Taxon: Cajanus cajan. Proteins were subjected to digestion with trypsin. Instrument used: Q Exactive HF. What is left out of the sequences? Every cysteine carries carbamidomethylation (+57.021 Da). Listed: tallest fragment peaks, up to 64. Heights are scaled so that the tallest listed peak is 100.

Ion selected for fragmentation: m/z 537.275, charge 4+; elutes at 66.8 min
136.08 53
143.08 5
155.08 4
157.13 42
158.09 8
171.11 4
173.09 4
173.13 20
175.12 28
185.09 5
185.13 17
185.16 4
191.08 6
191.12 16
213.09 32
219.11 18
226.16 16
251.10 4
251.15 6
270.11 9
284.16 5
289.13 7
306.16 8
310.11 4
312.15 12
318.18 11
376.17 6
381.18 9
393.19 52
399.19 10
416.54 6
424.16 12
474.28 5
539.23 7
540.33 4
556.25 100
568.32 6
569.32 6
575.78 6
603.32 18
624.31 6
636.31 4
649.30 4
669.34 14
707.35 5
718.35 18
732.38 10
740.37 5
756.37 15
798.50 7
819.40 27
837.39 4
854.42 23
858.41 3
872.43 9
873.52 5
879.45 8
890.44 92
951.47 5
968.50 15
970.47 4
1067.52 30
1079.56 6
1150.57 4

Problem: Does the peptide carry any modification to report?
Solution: No, none.

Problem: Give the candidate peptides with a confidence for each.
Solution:
1) FAVIHGDNPKPDVSIYSMR	almost certain, 99%

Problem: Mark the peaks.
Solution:
556.25  y_4
136.08  Imm-Y
393.19  y_3
213.09  int PD
1067.52  y_9
175.12  y_1
854.42  b_8
219.11  b_2
191.12  a_2
226.16  int PK
756.37  y_6
669.34  y_5
312.15  int PDV
424.16  int HGDN
318.18  b_3
399.19  int PDVS
306.16  y_2
158.09  y_1-NH3
539.23  y_4-NH3
289.13  y_2-NH3
251.15  int IH
568.32  b_5
1079.56  b_10
376.17  y_3-NH3
185.09  int PD-CO
740.37  b_7
951.47  b_9
171.11  int AV
837.39  b_8-NH3
970.47  y_8
251.10  int YS
540.33  a_5
310.11  int HGD
858.41  y_15^2

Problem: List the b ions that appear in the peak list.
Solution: b2, b3, b5, b7, b8, b9 and b10.

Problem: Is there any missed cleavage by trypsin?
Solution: No missed sites.